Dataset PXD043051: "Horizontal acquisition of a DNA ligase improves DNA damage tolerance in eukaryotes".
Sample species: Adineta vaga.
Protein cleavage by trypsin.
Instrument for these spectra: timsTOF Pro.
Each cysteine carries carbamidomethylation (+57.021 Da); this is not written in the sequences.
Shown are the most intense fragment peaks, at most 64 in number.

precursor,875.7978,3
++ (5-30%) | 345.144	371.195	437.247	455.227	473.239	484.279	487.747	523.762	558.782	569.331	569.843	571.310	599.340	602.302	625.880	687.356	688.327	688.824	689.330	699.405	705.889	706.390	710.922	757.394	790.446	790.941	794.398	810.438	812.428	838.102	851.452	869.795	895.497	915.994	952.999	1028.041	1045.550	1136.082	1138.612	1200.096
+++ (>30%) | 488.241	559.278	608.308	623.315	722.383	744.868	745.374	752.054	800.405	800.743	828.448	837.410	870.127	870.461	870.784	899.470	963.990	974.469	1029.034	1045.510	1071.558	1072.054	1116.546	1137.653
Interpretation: LLEQSKEPLVLCVAAHDVGEYVR [99%]
PTMs: only the fixed ones
Chemical formula: C116H189N31O36S
Calculated monoisotopic mass: 2624.3632 Da
Backbone bonds with an ion: 18 of 22
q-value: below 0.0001
Order not shown by the fragments: P8-L9, G19-E20, Y21-R23
What each peak is:
mz,ion
345.14,internal-EQS
371.20,internal-LEQ
437.25,y3
473.24,internal-EQSK
484.28,b4
558.78,y10²⁺
569.33,b10²⁺
571.31,b5
608.31,y11²⁺
623.32,y5
688.33,y12²⁺
688.82,y12²⁺ iso1
689.33,y12²⁺ iso2
699.41,b6
705.89,b12²⁺
706.39,b12²⁺ iso1
722.38,y6
744.87,y13²⁺
745.37,y13²⁺ iso1
757.39,y20³⁺
790.94,b14²⁺
794.40,y14²⁺
800.41,y21³⁺
800.74,y21³⁺ iso1
810.44,b7-H2O
828.45,b7
837.41,y7
838.10,y22³⁺
869.80,precursor-H2O³⁺
870.13,precursor-NH3³⁺
870.46,precursor-NH3³⁺ iso1
899.47,y16²⁺
963.99,y17²⁺
974.47,y8
1028.04,y18²⁺
1045.51,y9
1071.56,y19²⁺
1072.05,y19²⁺ iso1
1116.55,y10
1137.65,b10
1200.10,y21²⁺